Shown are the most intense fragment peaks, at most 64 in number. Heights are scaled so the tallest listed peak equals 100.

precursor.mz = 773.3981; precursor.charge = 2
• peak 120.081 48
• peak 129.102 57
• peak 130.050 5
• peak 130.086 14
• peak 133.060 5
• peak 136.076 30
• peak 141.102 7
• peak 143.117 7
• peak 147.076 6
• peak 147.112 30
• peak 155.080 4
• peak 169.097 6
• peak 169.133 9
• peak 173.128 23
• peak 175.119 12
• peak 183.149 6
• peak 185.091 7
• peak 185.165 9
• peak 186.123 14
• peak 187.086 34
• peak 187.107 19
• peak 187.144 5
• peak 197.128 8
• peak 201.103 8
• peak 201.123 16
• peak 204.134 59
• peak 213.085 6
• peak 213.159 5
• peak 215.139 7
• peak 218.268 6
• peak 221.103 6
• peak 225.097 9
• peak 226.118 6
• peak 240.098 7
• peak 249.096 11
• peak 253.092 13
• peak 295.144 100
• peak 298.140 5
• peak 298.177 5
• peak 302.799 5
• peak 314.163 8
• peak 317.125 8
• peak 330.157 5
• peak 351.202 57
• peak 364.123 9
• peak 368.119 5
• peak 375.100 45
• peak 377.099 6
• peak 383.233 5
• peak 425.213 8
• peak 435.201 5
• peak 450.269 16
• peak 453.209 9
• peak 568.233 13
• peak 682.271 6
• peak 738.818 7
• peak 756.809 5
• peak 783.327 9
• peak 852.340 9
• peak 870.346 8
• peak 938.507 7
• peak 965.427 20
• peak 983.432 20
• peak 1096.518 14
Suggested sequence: SLDHDNTSLLVFGK
Conf.: firm, 99%
Runners-up: -
Modified residues: none; Molecular formula: C68H108N18O23; Theoretical neutral mass: 1544.7835 Da; Precursor mass error: -1.2 ppm; Bonds covered: 11 of 13; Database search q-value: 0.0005; Source protein: Alpha-mannosidase (AFUA_3G08200, Q4WX47); Residues whose order the peaks leave open: S1-L2, D3-H4
Fragment ions:
• peak 120.081 48 (imm F)
• peak 129.102 57 (y1-H2O+)
• peak 130.050 5 (?)
• peak 130.086 14 (y1-NH3+)
• peak 133.060 5 (?)
• peak 136.076 30 (?)
• peak 141.102 7 (?)
• peak 143.117 7 (?)
• peak 147.076 6 (?)
• peak 147.112 30 (y1+)
• peak 155.080 4 (?)
• peak 169.097 6 (?)
• peak 169.133 9 (?)
• peak 173.128 23 (a2+)
• peak 175.119 12 (?)
• peak 183.149 6 (?)
• peak 185.091 7 (?)
• peak 185.165 9 (int. LV-CO)
• peak 186.123 14 (y2-H2O+)
• peak 187.086 34 (?)
• peak 187.107 19 (y2-NH3+)
• peak 187.144 5 (?)
• peak 197.128 8 (?)
• peak 201.103 8 (?)
• peak 201.123 16 (b2+)
• peak 204.134 59 (y2+)
• peak 213.085 6 (?)
• peak 213.159 5 (int. LV)
• peak 215.139 7 (?)
• peak 218.268 6 (?)
• peak 221.103 6 (?)
• peak 225.097 9 (int. DH-CO)
• peak 226.118 6 (?)
• peak 240.098 7 (?)
• peak 249.096 11 (?)
• peak 253.092 13 (int. DH)
• peak 295.144 100 (?)
• peak 298.140 5 (b3-H2O+)
• peak 298.177 5 (?)
• peak 302.799 5 (?)
• peak 314.163 8 (?)
• peak 317.125 8 (?)
• peak 330.157 5 (?)
• peak 351.202 57 (y3+)
• peak 364.123 9 (?)
• peak 368.119 5 (int. DHD)
• peak 375.100 45 (?)
• peak 377.099 6 (?)
• peak 383.233 5 (?)
• peak 425.213 8 (a4+)
• peak 435.201 5 (b4-H2O+)
• peak 450.269 16 (y4+)
• peak 453.209 9 (b4+)
• peak 568.233 13 (b5+)
• peak 682.271 6 (b6+)
• peak 738.818 7 (?)
• peak 756.809 5 (?)
• peak 783.327 9 (b7+)
• peak 852.340 9 (b8-H2O+)
• peak 870.346 8 (b8+)
• peak 938.507 7 (?)
• peak 965.427 20 (b9-H2O+)
• peak 983.432 20 (b9+)
• peak 1096.518 14 (b10+)

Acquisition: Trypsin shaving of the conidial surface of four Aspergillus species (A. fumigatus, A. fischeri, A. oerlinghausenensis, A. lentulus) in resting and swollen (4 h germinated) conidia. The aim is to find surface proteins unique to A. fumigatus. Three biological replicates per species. Sample details: material: conidial surface peptides (trypsin shaving); medium: potato dextrose agar. Digestion protease: trypsin. For these measurements the instrument was Q Exactive HF.